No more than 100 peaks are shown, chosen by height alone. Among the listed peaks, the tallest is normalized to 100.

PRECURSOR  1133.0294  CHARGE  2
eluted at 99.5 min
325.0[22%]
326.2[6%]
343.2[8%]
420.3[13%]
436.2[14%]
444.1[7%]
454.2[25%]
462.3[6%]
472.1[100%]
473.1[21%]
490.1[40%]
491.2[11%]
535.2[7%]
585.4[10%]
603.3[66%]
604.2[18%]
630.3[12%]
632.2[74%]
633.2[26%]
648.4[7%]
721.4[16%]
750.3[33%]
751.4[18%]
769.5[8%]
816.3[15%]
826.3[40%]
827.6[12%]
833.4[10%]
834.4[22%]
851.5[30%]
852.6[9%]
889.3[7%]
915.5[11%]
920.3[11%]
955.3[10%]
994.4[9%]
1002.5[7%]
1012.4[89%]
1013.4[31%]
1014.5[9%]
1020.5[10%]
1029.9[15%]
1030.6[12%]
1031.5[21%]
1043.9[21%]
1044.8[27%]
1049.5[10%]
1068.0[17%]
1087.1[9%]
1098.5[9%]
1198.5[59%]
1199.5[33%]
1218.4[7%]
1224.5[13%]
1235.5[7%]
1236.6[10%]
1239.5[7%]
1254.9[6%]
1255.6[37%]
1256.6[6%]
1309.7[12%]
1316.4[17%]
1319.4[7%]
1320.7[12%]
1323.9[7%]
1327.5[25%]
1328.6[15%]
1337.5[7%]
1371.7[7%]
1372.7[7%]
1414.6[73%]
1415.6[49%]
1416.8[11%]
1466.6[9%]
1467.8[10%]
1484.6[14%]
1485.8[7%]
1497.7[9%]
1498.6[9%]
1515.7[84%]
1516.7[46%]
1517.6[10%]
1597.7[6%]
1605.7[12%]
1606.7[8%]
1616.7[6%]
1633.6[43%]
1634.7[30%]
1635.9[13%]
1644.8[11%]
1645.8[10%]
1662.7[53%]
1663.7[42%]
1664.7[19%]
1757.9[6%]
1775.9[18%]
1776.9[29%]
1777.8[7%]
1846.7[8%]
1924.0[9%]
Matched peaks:
y3 +KIC[Carbamidomethyl]: 420.3
y4 +D: 535.2
y5 +P: 632.2
y6 +H: 769.5
y7 +G: 826.3
y8 +E: 955.3
y9 +G: 1012.4
y11 +SV: 1198.5
y12 +E: 1327.5
y13 +S: 1414.6
y14 +T: 1515.7
y15 +F: 1662.7
y16 +L: 1775.9
b3 +[Acetyl]-AQT: 343.2
b4 +F: 490.1
b5 +L: 603.3
b6 +F: 750.3
b7 +T: 851.5
b15: 1633.6
y9-H2O: 994.4
y16-H2O: 1757.9
b3-H2O: 325.0
b4-H2O: 472.1
b7-H2O: 833.4
b7-NH3: 834.4
b8-H2O: 920.3
b9-H2O: 1049.5
b11-H2O: 1235.5
b11-NH3: 1236.6
b15-NH3: 1616.7
a4: 462.3
a15: 1605.7
b4 isotope: 491.2
b5 isotope: 604.2
y5 isotope: 633.2
b6 isotope: 751.4
b7 isotope: 852.6
y9 isotope: 1013.4
y11 isotope: 1199.5
y12 isotope: 1328.6
y13 isotope: 1415.6
y14 isotope: 1516.7
b15 isotope: 1634.7
y15 isotope: 1663.7
Candidate peptides:
1. [Acetyl]-AQTFLFTSESVGEGHPDKIC[Carbamidomethyl] | near certain
Elemental formula: C99H149N25O34S | Mass error: +1.0 ppm | Share of listed intensity explained: 67% | Cleavages seen: 14 of 19 | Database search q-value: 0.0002 | Source protein: S-adenosylmethionine synthase (sam1, O60198) | Protein's organism: Schizosaccharomyces pombe

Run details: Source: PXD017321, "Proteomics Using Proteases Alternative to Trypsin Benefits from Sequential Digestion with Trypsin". Origin (species): Schizosaccharomyces pombe OY26. Acquired on LTQ Orbitrap Elite with CID. MS2 resolution: low (0.5 m/z tolerance).